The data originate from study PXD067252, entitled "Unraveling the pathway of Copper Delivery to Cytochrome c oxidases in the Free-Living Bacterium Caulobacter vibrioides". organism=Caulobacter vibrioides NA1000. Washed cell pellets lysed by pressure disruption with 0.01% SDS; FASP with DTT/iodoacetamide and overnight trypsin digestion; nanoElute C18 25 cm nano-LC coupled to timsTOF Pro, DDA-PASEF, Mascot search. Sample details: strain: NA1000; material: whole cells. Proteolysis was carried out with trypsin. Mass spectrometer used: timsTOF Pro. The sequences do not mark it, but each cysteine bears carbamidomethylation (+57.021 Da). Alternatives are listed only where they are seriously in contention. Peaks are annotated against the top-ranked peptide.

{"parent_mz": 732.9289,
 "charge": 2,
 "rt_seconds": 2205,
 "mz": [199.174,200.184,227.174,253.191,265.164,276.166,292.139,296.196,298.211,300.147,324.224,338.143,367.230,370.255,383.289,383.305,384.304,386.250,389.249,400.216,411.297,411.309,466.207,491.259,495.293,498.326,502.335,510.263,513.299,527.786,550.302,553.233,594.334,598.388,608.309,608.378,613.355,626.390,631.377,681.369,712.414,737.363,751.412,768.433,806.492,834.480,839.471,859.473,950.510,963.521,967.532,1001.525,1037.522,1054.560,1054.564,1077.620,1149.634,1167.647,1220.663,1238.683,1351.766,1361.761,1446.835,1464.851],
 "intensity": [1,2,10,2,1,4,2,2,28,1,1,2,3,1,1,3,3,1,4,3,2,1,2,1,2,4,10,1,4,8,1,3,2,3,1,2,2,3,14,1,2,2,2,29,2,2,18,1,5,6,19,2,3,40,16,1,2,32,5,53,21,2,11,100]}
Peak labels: 276.17 [y2] | 389.25 [y3] | 502.34 [y4] | 631.38 [y5] | 768.43 [y6] | 839.47 [y7] | 967.53 [y8] | 1054.56 [y9] | 527.79 [y9++] | 1167.65 [y10] | 1238.68 [y11] | 1351.77 [y12] | 227.17 [b2] | 298.21 [b3] | 411.30 [b4] | 498.33 [b5] | 626.39 [b6] | 834.48 [b8] | 963.52 [b9] | 751.41 [y6-NH3] | 950.51 [y8-NH3] | 1037.52 [y9-NH3] | 1149.63 [y10-H2O] | 1220.66 [y11-H2O] | 608.38 [b6-H2O] | 598.39 [a6] | 806.49 [a8] | 1464.85 [precursor] | 338.14 [int AHE] | 400.22 [int ALSQ] | 466.21 [int QAHE]
Suggested sequence: ILALSQAHELLTR
Match probability: 99%
Elemental formula: C65H113N19O19
Theoretical neutral mass: 1463.8460 Da
Backbone bonds with an ion: 11 of 12
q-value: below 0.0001
Protein match: histidine kinase (CCNA_00665, A0A0H3C5B0)
Location: 223-235
Observed mass: 1463.843 Da